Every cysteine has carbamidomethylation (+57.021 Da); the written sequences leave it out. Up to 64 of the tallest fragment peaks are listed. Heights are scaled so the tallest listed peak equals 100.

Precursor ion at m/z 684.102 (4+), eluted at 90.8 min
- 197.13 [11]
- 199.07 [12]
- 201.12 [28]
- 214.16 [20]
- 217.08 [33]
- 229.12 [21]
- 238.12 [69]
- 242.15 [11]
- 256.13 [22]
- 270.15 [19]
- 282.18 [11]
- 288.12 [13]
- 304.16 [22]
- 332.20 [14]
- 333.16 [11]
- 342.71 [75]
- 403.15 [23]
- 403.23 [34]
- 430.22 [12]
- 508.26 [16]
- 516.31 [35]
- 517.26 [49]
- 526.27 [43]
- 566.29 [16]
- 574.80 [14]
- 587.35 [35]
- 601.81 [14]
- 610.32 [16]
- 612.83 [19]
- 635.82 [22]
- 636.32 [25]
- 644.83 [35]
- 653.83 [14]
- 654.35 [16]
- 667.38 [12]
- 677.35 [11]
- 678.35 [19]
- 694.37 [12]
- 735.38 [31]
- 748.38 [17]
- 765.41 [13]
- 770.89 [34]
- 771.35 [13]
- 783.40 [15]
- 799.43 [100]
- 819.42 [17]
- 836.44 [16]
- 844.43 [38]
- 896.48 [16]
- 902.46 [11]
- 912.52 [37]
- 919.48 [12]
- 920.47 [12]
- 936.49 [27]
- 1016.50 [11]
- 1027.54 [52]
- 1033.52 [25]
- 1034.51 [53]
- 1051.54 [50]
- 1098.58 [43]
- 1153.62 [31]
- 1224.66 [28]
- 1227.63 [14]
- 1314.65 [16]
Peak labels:
304.16 → y2
403.23 → y3
516.31 → y4
587.35 → y5
342.71 → y6^2+
799.43 → y7
912.52 → y8
1027.54 → y9
1098.58 → y10
1227.63 → y11
1314.65 → y12
242.15 → b2
694.37 → b6
765.41 → b7
836.44 → b8
1051.54 → b10
526.27 → b10^2+
574.80 → b11^2+
610.32 → b12^2+
653.83 → b13^2+
667.38 → y6-NH3
677.35 → b6-NH3
748.38 → b7-NH3
819.42 → b8-NH3
919.48 → b9-H2O
920.47 → b9-NH3
1033.52 → b10-H2O
1034.51 → b10-NH3
517.26 → b10-H2O^2+
566.29 → b11-NH3^2+
601.81 → b12-NH3^2+
644.83 → b13-H2O^2+
1016.50 → b20-H2O^2+
214.16 → a2
199.07 → int SE-H2O
201.12 → int SL
217.08 → int SE
229.12 → int DL
238.12 → int PAS-H2O
256.13 → int PAS
282.18 → int PAL
288.12 → int SEA
403.15 → int SEAD
Proposed peptide: QIAMHIAATNPASLSEADLDPALVER - 99%
Formula: C117H193N33O40S
Matched intensity: 73%
Bond coverage: 19 of 25
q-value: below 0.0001
Taxon: Paracoccus denitrificans
Observed mass: 2732.379 Da
Residues whose order the peaks leave open: Q1-I2, A3-I6, T9-N10, E25-R26

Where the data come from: Taxon: Paracoccus denitrificans PD1222. Conditions of this sample: strain: PD1222; material: cells; time: mid-exponential phase; extract: SDS lysate, tryptic peptides (SP3). Digestion enzyme: trypsin. Run on Q Exactive.